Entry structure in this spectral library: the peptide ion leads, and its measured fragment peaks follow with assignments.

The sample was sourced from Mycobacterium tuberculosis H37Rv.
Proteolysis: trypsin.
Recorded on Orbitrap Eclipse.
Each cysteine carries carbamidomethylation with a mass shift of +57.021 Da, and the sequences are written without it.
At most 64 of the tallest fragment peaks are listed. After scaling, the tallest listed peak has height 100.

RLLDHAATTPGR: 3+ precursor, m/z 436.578
110.071|50 imm(H)
120.081|7
129.102|43
130.086|16
133.044|6
136.075|7
147.113|21
153.066|6
153.102|5
155.118|5
157.133|7
172.108|4
175.118|18 y1
181.060|22
181.658|6
182.081|6
183.149|11
185.129|6
197.128|5
199.183|5
211.144|13
219.117|6
226.119|11
240.134|7
253.118|5
258.145|24
269.161|4
276.156|14
300.193|6
304.188|24
309.183|6 b5-H2O²⁺
312.166|20 y3-NH3
318.185|62 b5²⁺
324.229|8
329.193|23 y3
339.707|4
341.091|7
353.704|16 b6²⁺
364.241|4
383.276|4 b3
389.236|16
400.306|5
413.219|4 y4-NH3
417.261|5
430.242|12 y4
453.271|5
481.279|8 b4-NH3
489.279|13
498.304|100 b4
501.770|5
502.325|8
531.290|24 y5
536.279|7
558.299|5 b11-H2O²⁺
599.377|35
602.327|40 y6
625.333|8
629.332|5
635.362|12 b5
655.336|5
669.369|7
673.363|19 y7
681.266|5
734.394|4
Confidence in the match: 99%

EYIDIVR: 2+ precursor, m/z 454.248
110.071|11
120.080|33
129.065|7
129.102|25
130.086|9
136.075|67 imm(Y)
147.113|7
155.117|7
157.133|12
158.092|12 y1-NH3
159.091|11
165.054|9
170.060|14
173.091|8
175.118|68 y1
181.668|17
182.081|7
183.112|77
199.179|7
200.140|12
201.122|60
209.069|16
211.106|19
215.137|7
224.126|8
229.117|7
237.134|7
240.135|9
244.111|28
247.107|13
251.101|30
253.059|13
254.068|15
262.121|16
265.119|10 a2
270.108|10
271.070|8
271.176|11
274.187|8 y2
288.202|45
312.096|36
314.117|17
325.105|15
330.105|9
365.226|8
384.260|8
387.271|14 y3
392.178|7
394.208|7
395.180|18
401.286|77
403.227|9
411.235|8
436.186|20
436.335|100
502.297|34 y4
516.312|8
564.349|57
607.320|11
615.374|22 y5
679.375|99
720.406|9
736.361|11
778.437|8 y6
Confidence in the match: 99%

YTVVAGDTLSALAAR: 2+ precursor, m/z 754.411
120.081|40
129.102|18
133.064|5
136.076|14 imm(Y)
141.102|10
159.092|5
169.097|8
171.149|9
175.119|11 y1
181.669|8
192.101|6
197.128|7
237.124|13 a2
246.156|6 y2
247.108|36 b2-H2O
265.119|17 b2
288.204|9
298.140|13
346.177|49 b3-H2O
364.188|8 b3
417.213|9
540.271|5
541.271|9
588.346|10 y6
595.826|6
609.274|5
661.314|6
662.001|6
662.330|27
662.668|9
673.831|6
701.432|6 y7
722.872|6
727.380|12
727.714|6
778.358|7
802.480|28 y8
843.930|6
844.428|11
859.450|7
908.450|6
908.952|9
914.552|6
917.500|19 y9
940.999|9
941.487|6
943.970|10
944.470|23
973.510|6
974.007|12
974.527|89 y10
982.519|7
992.494|12
992.995|31
1005.523|10
1038.531|6
1045.566|100 y11
1113.713|7
1144.635|48 y12
1215.549|11
1216.555|32
1217.555|44
1243.701|15 y13
1345.648|6
Confidence in the match: 99%